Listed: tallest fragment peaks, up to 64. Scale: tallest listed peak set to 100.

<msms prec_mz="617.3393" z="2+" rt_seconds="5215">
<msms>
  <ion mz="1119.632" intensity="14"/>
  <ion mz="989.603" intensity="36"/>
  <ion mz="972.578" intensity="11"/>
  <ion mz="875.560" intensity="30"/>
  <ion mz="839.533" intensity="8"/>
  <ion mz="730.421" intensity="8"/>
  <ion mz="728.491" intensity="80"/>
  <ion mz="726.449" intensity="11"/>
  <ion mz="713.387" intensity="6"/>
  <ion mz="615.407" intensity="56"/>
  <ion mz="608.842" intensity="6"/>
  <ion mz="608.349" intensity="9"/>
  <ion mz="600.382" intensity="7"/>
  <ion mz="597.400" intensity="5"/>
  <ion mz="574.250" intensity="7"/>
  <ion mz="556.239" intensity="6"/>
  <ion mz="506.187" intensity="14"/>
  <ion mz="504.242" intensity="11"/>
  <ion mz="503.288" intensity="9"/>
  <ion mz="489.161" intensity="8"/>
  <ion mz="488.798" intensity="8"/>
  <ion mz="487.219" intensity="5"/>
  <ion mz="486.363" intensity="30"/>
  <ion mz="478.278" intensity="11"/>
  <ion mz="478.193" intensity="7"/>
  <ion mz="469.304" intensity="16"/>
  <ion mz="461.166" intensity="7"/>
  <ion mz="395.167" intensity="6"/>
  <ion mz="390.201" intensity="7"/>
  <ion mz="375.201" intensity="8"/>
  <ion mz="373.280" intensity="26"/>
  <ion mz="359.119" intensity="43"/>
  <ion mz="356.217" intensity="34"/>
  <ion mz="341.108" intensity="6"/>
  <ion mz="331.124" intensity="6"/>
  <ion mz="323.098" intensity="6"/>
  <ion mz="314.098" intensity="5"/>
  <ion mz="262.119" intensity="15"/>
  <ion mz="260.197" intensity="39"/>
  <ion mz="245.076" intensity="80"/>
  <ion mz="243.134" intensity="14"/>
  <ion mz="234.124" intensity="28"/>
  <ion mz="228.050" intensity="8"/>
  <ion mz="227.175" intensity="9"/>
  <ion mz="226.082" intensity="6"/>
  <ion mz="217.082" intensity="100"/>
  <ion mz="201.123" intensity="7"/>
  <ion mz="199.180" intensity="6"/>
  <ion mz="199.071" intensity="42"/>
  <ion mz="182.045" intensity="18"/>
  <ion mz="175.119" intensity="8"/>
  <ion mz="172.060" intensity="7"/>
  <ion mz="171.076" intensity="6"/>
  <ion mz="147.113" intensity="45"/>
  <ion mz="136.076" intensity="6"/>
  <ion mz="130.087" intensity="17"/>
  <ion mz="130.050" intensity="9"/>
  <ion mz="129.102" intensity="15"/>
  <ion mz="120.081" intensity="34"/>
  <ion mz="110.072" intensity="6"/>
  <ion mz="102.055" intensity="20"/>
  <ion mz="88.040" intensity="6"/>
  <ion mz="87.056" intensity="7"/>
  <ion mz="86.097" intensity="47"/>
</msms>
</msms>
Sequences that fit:
#1 N(+0.98)ENFLELLIK 80%
Neutral mass: 1232.664 Da
What each peak is:
217.082: a(2)
728.491: y(6)
245.076: b(2)
615.407: y(5)
86.097: Imm-L/I
147.113: y(1)
359.119: b(3)
260.197: y(2)
989.603: y(8)
356.217: int. LEL
120.081: Imm-F
486.363: y(4)
875.560: y(7)
234.124: int. NF-CO
373.280: y(3)
102.055: Imm-E
130.087: y(1)-NH3
469.304: int. LELL
129.102: y(1)-H2O
262.119: int. NF
243.134: int. LE
506.187: b(4)
504.242: int. ENFL
972.578: y(8)-NH3
227.175: int. LL
503.288: int. FLEL
375.201: int. NFL
228.050: b(2)-NH3
489.161: b(4)-NH3
478.193: a(4)
87.056: Imm-N
390.201: int. FLE
88.040: a(1)
331.124: a(3)
199.180: int. LL-CO
341.108: b(3)-H2O
597.400: y(5)-H2O

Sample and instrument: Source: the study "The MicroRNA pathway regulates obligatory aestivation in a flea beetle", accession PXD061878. The sample originates from Psylliodes chrysocephalus. Whole bodies of four females pooled, urea/thiourea extraction, chloroform/methanol precipitation, trypsin digestion in RapiGest, C18 StageTip cleanup; nano-LC reversed phase on Q Exactive HF, data-dependent top-10 HCD, label-free quantification in MaxQuant. Sample details: material: whole body, adult females (pool of 4). Protease: trypsin. Fragmentation type: HCD.